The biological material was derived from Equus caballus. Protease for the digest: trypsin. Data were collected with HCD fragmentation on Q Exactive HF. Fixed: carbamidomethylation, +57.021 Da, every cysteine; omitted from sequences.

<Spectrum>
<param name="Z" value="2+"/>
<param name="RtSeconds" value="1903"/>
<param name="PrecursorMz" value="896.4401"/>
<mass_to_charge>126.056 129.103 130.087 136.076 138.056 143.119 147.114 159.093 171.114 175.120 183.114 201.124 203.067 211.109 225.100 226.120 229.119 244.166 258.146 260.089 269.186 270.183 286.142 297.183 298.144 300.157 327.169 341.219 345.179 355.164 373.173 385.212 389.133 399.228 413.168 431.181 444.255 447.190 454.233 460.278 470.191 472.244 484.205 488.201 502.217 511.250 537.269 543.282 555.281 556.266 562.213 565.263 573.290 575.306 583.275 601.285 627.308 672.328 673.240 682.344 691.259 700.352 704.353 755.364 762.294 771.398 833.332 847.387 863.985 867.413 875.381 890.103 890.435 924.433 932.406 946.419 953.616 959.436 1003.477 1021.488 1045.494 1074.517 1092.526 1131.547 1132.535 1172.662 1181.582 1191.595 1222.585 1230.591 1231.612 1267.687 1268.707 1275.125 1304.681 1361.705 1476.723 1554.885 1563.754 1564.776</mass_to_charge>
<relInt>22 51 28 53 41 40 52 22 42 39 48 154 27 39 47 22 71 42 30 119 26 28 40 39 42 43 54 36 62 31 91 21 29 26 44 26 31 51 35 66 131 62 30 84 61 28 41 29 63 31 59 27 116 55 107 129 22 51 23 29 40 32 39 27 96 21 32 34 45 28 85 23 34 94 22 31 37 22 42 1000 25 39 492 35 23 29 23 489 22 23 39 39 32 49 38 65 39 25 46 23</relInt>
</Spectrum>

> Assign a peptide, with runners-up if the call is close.
EVSDGIVAPGYEDEALK
Match confidence: near certain
Not ruled out: none

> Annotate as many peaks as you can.
mz,ion
129.103,y1-H2O
130.087,y1-NH3
136.076,immonium Y
143.119,int. GI-CO
147.114,y1
171.114,int. GI
201.124,a2
203.067,int. SD
211.109,b2-H2O
226.120,int. APG
229.119,b2
260.089,int. SDG
270.183,int. GIV
286.142,int. DGI
298.144,b3-H2O
341.219,int. GIVA
373.173,int. SDGI
385.212,int. DGIV
413.168,b4-H2O
431.181,b4
447.190,int. PGYE
460.278,y4
470.191,b5-H2O
488.201,b5
511.250,y9²⁺
562.213,int. PGYED
573.290,a6
575.306,y5
583.275,b6-H2O
601.285,b6
682.344,b7-H2O
691.259,int. PGYEDE
700.352,b7
704.353,y6
771.398,b8
867.413,y7
924.433,y8
1003.477,y9-H2O
1021.488,y9
1074.517,y10-H2O
1092.526,y10
1191.595,y11
1304.681,y12
1361.705,y13
1476.723,y14
1563.754,y15

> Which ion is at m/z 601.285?
That peak, m/z 601.285, is b6: the first 6 residues (EVSDGI), charge 1+.